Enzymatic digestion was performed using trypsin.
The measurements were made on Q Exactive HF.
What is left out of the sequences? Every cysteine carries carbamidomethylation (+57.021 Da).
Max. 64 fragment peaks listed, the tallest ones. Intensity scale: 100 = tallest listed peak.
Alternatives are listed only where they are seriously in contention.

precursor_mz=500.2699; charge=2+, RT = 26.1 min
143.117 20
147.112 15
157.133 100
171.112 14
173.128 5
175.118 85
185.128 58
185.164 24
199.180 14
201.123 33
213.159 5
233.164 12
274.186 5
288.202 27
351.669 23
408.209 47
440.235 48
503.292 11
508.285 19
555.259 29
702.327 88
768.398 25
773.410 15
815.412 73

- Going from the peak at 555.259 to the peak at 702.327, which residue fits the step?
  The step is 147.068; phenylalanine (F) has residue mass 147.068 and matches it.

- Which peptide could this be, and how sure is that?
  AIIFDHAGR, probability 85%; AILFDHAGR, probability 5%
The I/L forms fit the peaks equally well.

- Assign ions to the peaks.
    157.133 a2
  175.118 y1
  185.128 b2
  351.669 y6++
  408.209 y7++
  440.235 y4
  555.259 y5
  702.327 y6
  768.398 b7
  815.412 y7

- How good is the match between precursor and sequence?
  Computed m/z 500.2722, giving -4.5 ppm error.

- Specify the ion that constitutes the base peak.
  The annotation at m/z 157.133 is a2, which stands for the first 2 residues (AI), charge 1+, minus CO.